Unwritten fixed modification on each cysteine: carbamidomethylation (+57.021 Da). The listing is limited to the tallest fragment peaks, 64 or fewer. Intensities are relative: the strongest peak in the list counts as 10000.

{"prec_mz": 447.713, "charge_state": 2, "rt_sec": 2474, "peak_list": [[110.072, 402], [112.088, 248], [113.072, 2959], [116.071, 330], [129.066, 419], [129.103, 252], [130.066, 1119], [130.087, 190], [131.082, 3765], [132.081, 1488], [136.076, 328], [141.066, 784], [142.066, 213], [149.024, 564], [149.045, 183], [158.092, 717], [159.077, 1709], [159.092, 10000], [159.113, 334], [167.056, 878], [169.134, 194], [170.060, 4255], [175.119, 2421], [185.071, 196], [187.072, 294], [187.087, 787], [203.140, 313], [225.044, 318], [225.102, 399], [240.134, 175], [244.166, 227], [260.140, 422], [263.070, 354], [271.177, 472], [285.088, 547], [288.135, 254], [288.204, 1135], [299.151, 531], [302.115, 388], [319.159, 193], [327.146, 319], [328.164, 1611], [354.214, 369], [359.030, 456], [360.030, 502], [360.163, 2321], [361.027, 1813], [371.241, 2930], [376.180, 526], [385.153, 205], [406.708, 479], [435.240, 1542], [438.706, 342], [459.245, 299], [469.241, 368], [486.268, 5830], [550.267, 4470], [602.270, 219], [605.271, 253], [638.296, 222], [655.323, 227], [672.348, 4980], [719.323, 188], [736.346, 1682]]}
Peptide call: GTWDM[Oxidation]IR (50%); alternatively GTWDM[Oxidation]LR (50%)
The sequence fits with Ile and with Leu.
Precursor neutral mass: 893.411 Da
Fragment assignments, taking the likeliest candidate:
| m/z | ion |
|---|---|
| 112.09 | imm(R-17) |
| 131.08 | a2 |
| 141.07 | b2-18 |
| 158.09 | y1-17 |
| 159.08 | b2 |
| 159.09 | imm(W) |
| 175.12 | y1 |
| 260.14 | int TW-28 |
| 263.07 | int DM[Oxidation] |
| 271.18 | y2-17 |
| 288.14 | int TW |
| 288.20 | y2 |
| 302.12 | int WD |
| 327.15 | b3-18 |
| 360.16 | y5-17(2+) |
| 371.24 | y3-64 |
| 435.24 | y3 |
| 438.71 | precursor-18(2+) |
| 486.27 | y4-64 |
| 550.27 | y4 |
| 672.35 | y5-64 |
| 719.32 | y5-17 |
| 736.35 | y5 |

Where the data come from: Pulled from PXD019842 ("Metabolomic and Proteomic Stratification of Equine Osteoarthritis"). Biological source: Equus caballus. Conditions of this sample: material: synovial fluid; extract: ProteoMiner depleted. The digesting enzyme was trypsin. Spectra were acquired on Q Exactive.